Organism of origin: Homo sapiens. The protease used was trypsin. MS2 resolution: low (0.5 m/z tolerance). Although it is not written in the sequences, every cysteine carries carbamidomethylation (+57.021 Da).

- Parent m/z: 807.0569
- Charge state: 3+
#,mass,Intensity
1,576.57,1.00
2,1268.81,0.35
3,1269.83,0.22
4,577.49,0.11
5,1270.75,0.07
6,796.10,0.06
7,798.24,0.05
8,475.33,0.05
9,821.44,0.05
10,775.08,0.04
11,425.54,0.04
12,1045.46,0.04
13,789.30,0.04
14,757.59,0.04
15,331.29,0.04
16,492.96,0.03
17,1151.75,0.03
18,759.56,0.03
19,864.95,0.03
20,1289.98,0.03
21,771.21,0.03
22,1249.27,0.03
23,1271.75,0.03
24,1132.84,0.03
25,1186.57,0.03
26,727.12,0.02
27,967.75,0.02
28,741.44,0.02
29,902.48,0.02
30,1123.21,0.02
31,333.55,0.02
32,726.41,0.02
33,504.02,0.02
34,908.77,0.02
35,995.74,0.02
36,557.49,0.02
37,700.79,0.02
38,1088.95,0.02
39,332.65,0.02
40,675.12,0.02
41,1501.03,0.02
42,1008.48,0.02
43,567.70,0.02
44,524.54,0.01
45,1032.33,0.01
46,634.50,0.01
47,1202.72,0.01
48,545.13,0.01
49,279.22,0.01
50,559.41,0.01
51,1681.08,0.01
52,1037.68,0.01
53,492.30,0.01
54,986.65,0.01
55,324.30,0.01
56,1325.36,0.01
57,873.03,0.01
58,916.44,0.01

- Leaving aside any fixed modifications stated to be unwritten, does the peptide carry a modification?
  No reportable modification.

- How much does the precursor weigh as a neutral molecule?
  2418.149 Da, i.e. (m/z − 1.00728) × 3.

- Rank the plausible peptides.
  FPCQAAARPGPDPAPEAEPERR
Probability correct: 0.99

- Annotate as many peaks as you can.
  [(331.29, "y2"), (557.49, "y4"), (576.57, "y10 2+"), (757.59, "y6"), (759.56, "y14 2+"), (902.48, "b8"), (908.77, "y17 2+"), (1045.46, "b20 2+"), (1123.21, "b21 2+"), (1151.75, "y10"), (1268.81, "b12"), (1269.83, "b12 M+1")]